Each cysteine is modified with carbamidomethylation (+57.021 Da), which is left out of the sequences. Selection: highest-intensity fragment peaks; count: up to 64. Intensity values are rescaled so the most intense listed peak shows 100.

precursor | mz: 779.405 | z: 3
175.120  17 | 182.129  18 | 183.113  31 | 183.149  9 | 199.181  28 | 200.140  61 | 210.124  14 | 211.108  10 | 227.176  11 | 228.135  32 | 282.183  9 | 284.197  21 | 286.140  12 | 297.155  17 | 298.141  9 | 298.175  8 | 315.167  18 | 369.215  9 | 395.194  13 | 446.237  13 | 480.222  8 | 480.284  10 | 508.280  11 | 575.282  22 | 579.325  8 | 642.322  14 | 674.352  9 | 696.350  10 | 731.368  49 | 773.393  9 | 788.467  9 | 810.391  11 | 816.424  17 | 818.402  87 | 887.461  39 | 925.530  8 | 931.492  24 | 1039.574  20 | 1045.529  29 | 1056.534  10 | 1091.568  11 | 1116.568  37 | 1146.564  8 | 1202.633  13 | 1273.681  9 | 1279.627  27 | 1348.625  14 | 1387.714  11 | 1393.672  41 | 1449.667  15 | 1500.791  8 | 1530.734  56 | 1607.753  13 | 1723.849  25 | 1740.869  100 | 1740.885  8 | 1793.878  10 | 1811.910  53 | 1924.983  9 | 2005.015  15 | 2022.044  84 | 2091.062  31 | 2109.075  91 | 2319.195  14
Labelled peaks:
y1 +R 175.120
y4 +AAE 446.237
y5 +E 575.282
y6 +V 674.352
y7 +G 731.368
y8 +S 818.402
y9 +L 931.492
y10 +N 1045.529
y11 +A 1116.568
y12 +Y 1279.627
y13 +N 1393.672
y14 +H 1530.734
y16 +PL 1740.869
y17 +A 1811.910
y18 +L 1924.983
y19 +P 2022.044
y20 +S 2109.075
b2 +QV 228.135
b3 +S 315.167
y16-NH3 1723.849
y19-NH3 2005.015
y20-H2O 2091.062
b2-H2O 210.124
b2-NH3 211.108
b3-H2O 297.155
b3-NH3 298.141
b4-NH3 395.194
b5-NH3 508.280
b8-H2O 788.467
b9-H2O 925.530
b10-H2O 1039.574
b11-H2O 1202.633
b12-H2O 1273.681
b13-H2O 1387.714
b14-H2O 1500.791
a2 200.140
internal-PLA 282.183
internal-GVE 286.140
internal-SPL 298.175
internal-SPLA 369.215
internal-PLHNYA 696.350
Best hit: QVSPLAPLHNYANLSGVEAAER
Conf.: near certain, 99%
Modifications: none; Bonds covered: 17 of 21; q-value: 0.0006; From protein: Propionate kinase (tdcD, A0AB37VEV4); Taxon: Enterobacter cloacae; Precursor neutral mass: 2335.193 Da; Stretches of unproven order: Q1-V2, P7-L8, A19-E21

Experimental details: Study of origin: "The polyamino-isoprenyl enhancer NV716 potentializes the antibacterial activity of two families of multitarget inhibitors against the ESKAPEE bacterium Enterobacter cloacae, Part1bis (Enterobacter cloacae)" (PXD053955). Sample source (organism): Enterobacter cloacae. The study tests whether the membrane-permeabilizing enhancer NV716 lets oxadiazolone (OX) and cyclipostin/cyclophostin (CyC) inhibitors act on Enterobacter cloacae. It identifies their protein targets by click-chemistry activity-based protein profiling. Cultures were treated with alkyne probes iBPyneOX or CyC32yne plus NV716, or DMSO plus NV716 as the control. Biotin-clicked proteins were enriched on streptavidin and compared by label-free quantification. The protease used was trypsin. MS used: Q Exactive Plus. Where isotope peaks gave a fragment's charge, it was converted to its singly charged m/z.